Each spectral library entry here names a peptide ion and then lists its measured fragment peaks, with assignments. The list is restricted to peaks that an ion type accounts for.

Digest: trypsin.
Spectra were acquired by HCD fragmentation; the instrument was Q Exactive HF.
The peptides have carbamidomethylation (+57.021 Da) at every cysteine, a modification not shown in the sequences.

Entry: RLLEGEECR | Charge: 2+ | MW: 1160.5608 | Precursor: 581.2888
| mass | Relative intensity % | Ion |
| --- | --- | --- |
| 84.0452 | 14.2 | Imm-E-H2O |
| 86.0971 | 54.5 | Imm-L/I |
| 102.0554 | 26.8 | Imm-E |
| 112.0874 | 32.7 | Imm-R-NH3 |
| 133.0436 | 14.7 | Imm-C(cam) |
| 157.1090 | 19.0 | y1-H2O |
| 158.0928 | 22.9 | y1-NH3 |
| 175.1198 | 62.7 | y1 |
| 318.1234 | 19.1 | y2-NH3 |
| 335.1507 | 87.5 | y2 |
| 464.1926 | 17.3 | y3 |
| 494.7209 | 11.4 | y8-NH3²⁺ |
| 512.3187 | 23.2 | b4 |
| 572.7768 | 100.0 | precursor-NH3²⁺ |
| 650.2549 | 35.6 | y5 |
| 670.3831 | 10.3 | a6 |
| 698.3824 | 28.4 | b6 |
| 779.2935 | 14.3 | y6 |
| 799.4330 | 32.3 | a7 |
| 810.4045 | 10.8 | b7-NH3 |
| 827.4261 | 46.9 | b7 |
| 892.3737 | 30.6 | y7 |
| 1005.4648 | 24.3 | y8 |
Certainty: 99%